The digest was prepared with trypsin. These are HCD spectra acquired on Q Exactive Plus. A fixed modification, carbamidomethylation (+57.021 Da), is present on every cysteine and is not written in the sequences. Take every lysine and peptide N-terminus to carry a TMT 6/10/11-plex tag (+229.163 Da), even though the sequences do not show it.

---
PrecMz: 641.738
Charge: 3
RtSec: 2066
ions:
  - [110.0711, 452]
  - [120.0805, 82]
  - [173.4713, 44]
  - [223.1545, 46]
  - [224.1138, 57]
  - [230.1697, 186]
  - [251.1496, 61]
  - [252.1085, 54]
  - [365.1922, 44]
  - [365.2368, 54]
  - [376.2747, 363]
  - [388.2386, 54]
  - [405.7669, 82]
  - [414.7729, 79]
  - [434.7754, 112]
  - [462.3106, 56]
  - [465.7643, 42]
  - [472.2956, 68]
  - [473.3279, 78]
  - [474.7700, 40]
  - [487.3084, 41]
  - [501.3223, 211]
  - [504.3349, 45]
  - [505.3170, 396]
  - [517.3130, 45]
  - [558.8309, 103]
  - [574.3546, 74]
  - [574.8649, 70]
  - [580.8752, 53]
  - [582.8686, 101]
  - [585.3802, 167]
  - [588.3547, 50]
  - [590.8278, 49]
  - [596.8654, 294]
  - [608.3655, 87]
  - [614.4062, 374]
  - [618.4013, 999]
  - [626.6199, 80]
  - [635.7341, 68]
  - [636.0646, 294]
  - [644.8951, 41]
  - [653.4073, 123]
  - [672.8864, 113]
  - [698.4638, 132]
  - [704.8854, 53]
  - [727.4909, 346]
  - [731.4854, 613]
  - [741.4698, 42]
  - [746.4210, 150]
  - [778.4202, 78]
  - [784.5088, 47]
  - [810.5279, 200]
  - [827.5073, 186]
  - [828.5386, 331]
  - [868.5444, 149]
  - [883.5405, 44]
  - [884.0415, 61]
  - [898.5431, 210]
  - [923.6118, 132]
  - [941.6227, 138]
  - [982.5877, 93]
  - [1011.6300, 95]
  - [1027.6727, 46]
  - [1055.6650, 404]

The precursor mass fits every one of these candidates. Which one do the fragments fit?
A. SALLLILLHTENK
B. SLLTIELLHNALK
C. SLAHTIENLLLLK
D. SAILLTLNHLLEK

Option D, SAILLTLNHLLEK. The b and y ion matches total 5 for A, 1 for B, 2 for C and 16 for D.

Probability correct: 99%
Peak identities:
376.2747: y1
505.3170: y2
618.4013: y3
731.4854: y4
868.5444: y5
434.7754: y5++
982.5877: y6
388.2386: b2
501.3223: b3
614.4062: b4
727.4909: b5
828.5386: b6
941.6227: b7
1055.6650: b8
596.8654: b9++
653.4073: b10++
487.3084: y2-H2O
810.5279: b6-H2O
923.6118: b7-H2O
588.3547: b9-NH3++
644.8951: b10-NH3++
473.3279: a3
1027.6727: a8
635.7341: parent-H2O+++
636.0646: parent-NH3+++
223.1545: int(HL-CO)
224.1138: int(NH-CO)
251.1496: int(HL)
252.1085: int(NH)
365.1922: int(LNH)
110.0711: imm(H)
230.1697: intact tag